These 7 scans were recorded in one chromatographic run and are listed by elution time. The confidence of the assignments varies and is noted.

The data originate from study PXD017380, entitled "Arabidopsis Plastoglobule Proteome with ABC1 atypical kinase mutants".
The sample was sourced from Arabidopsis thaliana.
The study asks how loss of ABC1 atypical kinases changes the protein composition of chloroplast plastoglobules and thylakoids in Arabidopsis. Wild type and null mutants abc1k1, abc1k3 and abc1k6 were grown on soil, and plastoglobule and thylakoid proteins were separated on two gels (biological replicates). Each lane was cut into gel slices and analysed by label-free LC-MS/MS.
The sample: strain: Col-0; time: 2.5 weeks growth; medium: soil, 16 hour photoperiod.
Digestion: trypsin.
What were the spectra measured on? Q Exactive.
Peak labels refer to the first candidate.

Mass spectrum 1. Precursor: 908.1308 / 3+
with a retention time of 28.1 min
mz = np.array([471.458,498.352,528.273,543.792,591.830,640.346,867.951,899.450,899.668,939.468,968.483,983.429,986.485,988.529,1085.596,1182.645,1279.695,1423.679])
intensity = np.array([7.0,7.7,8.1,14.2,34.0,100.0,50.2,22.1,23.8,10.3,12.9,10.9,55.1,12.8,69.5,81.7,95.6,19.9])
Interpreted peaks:
591.830	y11++
640.346	y12++
867.951	y17++
899.450	b8
968.483	b9-H2O
986.485	b9
988.529	y9
1085.596	y10
1182.645	y11
1279.695	y12
1423.679	b14-H2O
ID: AEDIDKNISPPSSSPPPPSAEEVTKK with an M+2 precursor
Confidence: uncertain
Alternatives: n/a

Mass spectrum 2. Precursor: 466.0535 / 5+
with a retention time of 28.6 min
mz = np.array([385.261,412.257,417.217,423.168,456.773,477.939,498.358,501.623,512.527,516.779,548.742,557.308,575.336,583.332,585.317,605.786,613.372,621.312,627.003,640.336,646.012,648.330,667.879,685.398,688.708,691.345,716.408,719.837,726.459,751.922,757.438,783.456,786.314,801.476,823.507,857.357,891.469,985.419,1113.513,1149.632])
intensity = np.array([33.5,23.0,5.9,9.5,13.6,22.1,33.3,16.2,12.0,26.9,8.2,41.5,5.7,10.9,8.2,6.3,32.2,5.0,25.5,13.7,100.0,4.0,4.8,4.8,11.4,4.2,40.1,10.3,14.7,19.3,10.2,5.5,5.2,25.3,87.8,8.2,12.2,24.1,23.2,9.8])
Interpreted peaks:
385.261	y3
412.257	y7++
423.168	internal-GPDH(+15.99)
613.372	y5
627.003	y16+++
646.012	y17+++
688.708	y18+++
726.459	y6
757.438	y13++
823.507	y7
891.469	y15++
ID: VYKGPDH(+15.99)PHEAQKPLDLPIR
Confidence: outside chance
Alternatives: VYKGP(+15.99)DHPHEAQKPLDLPIR [outside chance]

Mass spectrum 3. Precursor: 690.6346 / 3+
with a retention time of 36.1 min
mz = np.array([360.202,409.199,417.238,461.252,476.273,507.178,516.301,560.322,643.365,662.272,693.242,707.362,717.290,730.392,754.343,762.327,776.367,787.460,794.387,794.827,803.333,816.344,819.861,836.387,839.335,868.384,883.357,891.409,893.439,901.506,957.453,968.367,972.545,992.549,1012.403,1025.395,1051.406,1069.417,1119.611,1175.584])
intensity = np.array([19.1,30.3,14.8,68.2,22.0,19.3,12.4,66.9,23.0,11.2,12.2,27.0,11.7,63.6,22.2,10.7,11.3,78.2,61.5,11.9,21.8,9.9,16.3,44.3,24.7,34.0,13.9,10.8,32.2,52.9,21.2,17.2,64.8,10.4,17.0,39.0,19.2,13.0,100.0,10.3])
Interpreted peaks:
360.202	y3
461.252	y4
560.322	y5
662.272	y11-NH3++
707.362	y6
730.392	y7-CH4SO
776.367	y7-H2O
794.387	y7
883.357	b8
957.453	y8
1012.403	b9
ID: AFNPTQAEETYSM(+15.99)VTANR with an aluminium ion in place of three protons (+23.958 Da) (unlocalised)
Confidence: uncertain
Alternatives: n/a

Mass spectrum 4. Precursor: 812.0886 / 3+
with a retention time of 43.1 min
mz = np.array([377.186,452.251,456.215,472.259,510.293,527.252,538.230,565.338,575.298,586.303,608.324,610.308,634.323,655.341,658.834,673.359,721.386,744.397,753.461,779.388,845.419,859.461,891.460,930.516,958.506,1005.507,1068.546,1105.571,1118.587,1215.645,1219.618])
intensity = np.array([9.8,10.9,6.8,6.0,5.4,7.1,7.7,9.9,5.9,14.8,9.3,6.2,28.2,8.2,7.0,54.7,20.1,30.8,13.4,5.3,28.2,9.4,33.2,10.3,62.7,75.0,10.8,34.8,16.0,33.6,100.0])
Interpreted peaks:
472.259	internal-IFNP
527.252	internal-PTQEA
586.303	internal-PGGIFN
608.324	y11++
610.308	b12++
634.323	b6
655.341	y6-H2O
658.834	b13++
673.359	y6
744.397	y7
845.419	b9
891.460	y8
958.506	b10
1005.507	y9
1105.571	b11
1118.587	y10
1215.645	y11
1219.618	b12
ID: KGEVGYPGGIFNPLNFAPTQEAK
Confidence: probable
Alternatives: n/a
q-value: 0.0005 | Order not shown by the fragments: K1-Y6, P7-G9, P18-K23

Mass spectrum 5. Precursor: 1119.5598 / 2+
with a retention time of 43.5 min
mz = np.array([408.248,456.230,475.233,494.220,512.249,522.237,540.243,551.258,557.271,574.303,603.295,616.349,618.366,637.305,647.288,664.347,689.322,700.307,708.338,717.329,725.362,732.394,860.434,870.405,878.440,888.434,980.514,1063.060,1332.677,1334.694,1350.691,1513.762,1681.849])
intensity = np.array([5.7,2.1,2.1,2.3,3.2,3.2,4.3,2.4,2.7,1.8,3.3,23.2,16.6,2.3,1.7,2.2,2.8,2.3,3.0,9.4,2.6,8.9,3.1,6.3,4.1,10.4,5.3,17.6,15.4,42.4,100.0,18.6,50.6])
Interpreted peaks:
540.243	b7-NH3
557.271	b7
603.295	internal-PFFNP
618.366	y6
708.338	b9-NH3
725.362	b9
860.434	a10
888.434	b10
1350.691	y13
1513.762	y14
1681.849	y16
ID: GLAGSGNPAYP(+15.99)GGPFFNPLGFGK
Confidence: outside chance
Alternatives: n/a

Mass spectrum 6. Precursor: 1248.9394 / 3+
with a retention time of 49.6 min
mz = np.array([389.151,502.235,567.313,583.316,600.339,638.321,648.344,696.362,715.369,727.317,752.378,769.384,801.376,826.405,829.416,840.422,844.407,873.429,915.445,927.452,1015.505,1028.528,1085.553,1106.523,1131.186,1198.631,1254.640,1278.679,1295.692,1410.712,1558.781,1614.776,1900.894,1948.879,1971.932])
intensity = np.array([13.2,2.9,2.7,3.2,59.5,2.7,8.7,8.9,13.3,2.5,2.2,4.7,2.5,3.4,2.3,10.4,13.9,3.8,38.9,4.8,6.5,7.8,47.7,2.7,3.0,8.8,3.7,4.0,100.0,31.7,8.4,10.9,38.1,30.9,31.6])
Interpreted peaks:
389.151	b3
502.235	b4
583.316	y5-NH3
600.339	y5
648.344	y12++
715.369	y6
769.384	b7
826.405	y7-H2O
840.422	b8
844.407	y7
915.445	y8
927.452	b9
1028.528	y9
1085.553	y10
1106.523	y22-NH3++
1198.631	y11
1278.679	y12-NH3
1295.692	y12
1410.712	y13
1614.776	y15
1900.894	y18
1971.932	y19
ID: GEW(+15.99)LPGLASPDYLTGSLAGDNGFDPLGLAEDPENLK
Confidence: outside chance
Alternatives: n/a

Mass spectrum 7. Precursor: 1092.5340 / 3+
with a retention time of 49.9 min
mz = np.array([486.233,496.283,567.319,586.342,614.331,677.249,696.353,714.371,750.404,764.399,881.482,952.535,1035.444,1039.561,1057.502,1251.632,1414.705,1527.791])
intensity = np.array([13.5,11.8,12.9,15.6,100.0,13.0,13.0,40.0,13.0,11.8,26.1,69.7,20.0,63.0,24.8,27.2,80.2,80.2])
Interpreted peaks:
486.233	internal-GEWL
614.331	b5
696.353	y7-H2O
714.371	y7
750.404	b7-H2O
764.399	b14++
952.535	b9
1039.561	b10
1251.632	b12
1414.705	b13
1527.791	b14
ID: KGEWLPGLASPDYLTGSLAGDNGFDPLGLAED
Confidence: probable
Alternatives: n/a
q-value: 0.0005 | Order not shown by the fragments: K1-L5, P6-A9, P11-D12, T15-D25, P26-D32